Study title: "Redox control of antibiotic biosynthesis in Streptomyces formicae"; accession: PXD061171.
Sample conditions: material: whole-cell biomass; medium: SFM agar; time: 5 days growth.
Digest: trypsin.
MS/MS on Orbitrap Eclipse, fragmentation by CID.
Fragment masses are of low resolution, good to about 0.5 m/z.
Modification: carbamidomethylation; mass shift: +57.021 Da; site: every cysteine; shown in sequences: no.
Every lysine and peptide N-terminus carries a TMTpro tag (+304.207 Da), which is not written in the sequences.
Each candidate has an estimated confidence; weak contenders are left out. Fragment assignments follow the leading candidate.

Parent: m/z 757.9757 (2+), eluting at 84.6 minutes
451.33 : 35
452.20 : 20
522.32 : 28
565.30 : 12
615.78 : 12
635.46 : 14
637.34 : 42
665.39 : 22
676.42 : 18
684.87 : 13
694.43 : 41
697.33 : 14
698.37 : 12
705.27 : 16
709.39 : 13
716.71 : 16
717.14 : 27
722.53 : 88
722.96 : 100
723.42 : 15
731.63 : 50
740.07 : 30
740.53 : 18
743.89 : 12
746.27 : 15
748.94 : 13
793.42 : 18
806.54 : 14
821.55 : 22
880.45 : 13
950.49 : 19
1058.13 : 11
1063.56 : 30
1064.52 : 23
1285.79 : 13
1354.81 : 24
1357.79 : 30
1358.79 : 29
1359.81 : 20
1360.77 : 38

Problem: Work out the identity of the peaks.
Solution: y1 451.33, y2 522.32, y3 635.46, y4 722.53, y5 821.55, y6 950.49, y7 1063.56, b2 565.30, b3 694.43, b4 793.42, b5 880.45, b3-H2O 676.42, precursor-H2O^2 748.94

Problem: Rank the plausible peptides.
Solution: FIEVSLAK - confident, 99%

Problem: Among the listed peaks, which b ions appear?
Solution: b2, b3, b4 and b5.